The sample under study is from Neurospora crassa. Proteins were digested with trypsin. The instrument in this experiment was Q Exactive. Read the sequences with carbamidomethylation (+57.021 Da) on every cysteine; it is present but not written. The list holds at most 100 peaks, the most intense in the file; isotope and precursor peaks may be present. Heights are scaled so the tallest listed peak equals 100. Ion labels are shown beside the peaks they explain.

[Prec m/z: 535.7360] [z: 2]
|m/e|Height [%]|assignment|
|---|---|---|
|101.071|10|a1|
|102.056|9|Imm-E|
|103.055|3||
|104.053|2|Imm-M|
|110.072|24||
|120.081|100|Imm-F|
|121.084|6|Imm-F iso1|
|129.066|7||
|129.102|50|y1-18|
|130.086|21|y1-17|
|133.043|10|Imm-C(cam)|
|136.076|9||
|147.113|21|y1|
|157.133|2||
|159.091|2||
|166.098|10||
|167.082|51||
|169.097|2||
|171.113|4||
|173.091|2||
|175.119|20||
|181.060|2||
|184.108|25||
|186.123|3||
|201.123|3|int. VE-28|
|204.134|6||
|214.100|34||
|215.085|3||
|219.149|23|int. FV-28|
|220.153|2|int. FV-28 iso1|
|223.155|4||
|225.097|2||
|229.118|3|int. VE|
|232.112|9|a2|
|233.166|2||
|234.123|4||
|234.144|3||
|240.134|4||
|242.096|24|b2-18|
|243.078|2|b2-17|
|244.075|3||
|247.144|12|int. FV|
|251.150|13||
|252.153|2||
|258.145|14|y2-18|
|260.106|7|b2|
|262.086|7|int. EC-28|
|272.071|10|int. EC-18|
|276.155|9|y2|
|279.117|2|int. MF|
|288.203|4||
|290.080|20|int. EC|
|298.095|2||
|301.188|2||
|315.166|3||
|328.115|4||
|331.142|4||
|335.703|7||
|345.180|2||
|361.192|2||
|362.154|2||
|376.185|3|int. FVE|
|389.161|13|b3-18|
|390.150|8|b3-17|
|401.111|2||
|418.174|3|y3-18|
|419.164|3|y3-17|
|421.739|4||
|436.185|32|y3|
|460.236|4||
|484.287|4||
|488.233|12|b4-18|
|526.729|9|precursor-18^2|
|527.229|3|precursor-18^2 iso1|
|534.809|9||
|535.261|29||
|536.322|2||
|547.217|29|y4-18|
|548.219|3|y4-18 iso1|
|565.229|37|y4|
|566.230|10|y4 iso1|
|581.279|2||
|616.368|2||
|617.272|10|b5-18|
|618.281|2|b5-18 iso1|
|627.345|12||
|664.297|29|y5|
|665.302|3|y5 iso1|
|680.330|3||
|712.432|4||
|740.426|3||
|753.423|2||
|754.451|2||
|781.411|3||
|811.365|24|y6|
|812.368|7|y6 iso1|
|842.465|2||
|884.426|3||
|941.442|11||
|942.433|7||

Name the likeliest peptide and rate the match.
QMFVECEK
Confidence in the match: 99%
Other contenders: none

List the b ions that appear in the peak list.
b2.

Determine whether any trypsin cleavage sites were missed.
The peptide contains none.

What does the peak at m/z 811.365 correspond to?
m/z 811.365 = y6; the last 6 residues (FVECEK), charge 1+.

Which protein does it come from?
Sec14 cytosolic factor (NCU02263, Q7S5A2), residues 72 to 79.